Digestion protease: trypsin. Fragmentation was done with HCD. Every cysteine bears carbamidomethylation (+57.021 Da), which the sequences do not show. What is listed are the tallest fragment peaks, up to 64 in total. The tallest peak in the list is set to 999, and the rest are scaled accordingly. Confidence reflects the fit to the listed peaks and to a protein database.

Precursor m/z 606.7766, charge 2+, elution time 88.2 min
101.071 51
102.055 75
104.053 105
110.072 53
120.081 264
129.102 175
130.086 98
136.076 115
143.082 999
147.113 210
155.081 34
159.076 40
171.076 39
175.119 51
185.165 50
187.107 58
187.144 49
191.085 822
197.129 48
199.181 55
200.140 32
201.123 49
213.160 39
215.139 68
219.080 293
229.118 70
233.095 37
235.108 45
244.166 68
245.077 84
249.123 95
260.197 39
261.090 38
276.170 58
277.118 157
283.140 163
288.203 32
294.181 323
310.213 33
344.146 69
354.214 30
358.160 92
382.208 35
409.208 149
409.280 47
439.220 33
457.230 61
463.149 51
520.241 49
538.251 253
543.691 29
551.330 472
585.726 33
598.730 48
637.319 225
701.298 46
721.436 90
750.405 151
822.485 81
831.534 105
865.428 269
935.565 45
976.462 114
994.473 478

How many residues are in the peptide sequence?
Residue count: 10.

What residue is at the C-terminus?
The residue is lysine (K).

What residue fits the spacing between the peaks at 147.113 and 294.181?
The separation is 147.068, consistent with phenylalanine (F) at residue mass 147.068.

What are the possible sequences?
SMQ[Deamidated]DLVEDFK
ID confidence: 99%
Other possibilities: none close

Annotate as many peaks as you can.
y1 at 147.113; y2 at 294.181; y3 at 409.208; y4 at 538.251; y5 at 637.319; y6 at 750.405; y7 at 865.428; y8 at 994.473; b2 at 219.080; b4 at 463.149; y1-18 at 129.102; y1-17 at 130.086; y2-18 at 276.170; y4-18 at 520.241; y8-18 at 976.462; a2 at 191.085; int(LV-28) at 185.165; int(DL-28) at 201.123; int(LV) at 213.160; int(DL) at 229.118; int(MQ[Deamidated]-28) at 233.095; int(Q[Deamidated]D) at 245.077; int(MQ[Deamidated]) at 261.090; int(VED) at 344.146; int(Q[Deamidated]DL) at 358.160; int(Q[Deamidated]DLV) at 457.230; imm(E) at 102.055; imm(M) at 104.053; imm(F) at 120.081